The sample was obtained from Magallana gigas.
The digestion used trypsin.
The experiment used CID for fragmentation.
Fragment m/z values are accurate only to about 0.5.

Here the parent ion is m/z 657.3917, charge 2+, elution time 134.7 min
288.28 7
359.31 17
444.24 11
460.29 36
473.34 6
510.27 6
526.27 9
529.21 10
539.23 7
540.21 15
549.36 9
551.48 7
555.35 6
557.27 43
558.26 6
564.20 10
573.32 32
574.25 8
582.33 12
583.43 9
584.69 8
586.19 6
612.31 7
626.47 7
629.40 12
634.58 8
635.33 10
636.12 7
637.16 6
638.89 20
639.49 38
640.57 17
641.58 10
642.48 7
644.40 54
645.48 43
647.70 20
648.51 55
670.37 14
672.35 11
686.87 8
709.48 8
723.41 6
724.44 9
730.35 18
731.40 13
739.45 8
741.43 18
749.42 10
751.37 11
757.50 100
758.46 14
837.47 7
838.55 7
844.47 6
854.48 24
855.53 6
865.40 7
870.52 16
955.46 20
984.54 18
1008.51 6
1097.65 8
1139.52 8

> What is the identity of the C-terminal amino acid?
Arginine (R).

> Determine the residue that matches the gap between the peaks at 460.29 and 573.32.
The step is 113.03; leucine or isoleucine (L/I) has residue mass 113.08 and matches it.

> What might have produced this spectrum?
1) TDINILALTALR, probability 0.99

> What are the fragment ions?
y7 (757.50), precursor-18(2+) (648.51), y6 (644.40), b5 (557.27), y4 (460.29), y5 (573.32), b8 (854.48), b9 (955.46), b7 (741.43), y9 (984.54), y3 (359.31), y8 (870.52), b5-17 (540.21), y7+i (758.46), b6 (670.37), b4 (444.24), a5 (529.21), b7-17 (724.44), y10(2+) (549.36), y5+i (574.25), y7-18 (739.45), y10 (1097.65), b11 (1139.52), b8-17 (837.47), y6-18 (626.47), b5-18 (539.23), y2 (288.28), b5+i (558.26), b7-18 (723.41), b10-18 (1008.51), y5-18 (555.35), b8+i (855.53)

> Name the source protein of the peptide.
Interferon-induced protein 44-like protein (CGI_10004160, K1Q6I4), residues 437 to 448; it is shared, with other genes numbering 6.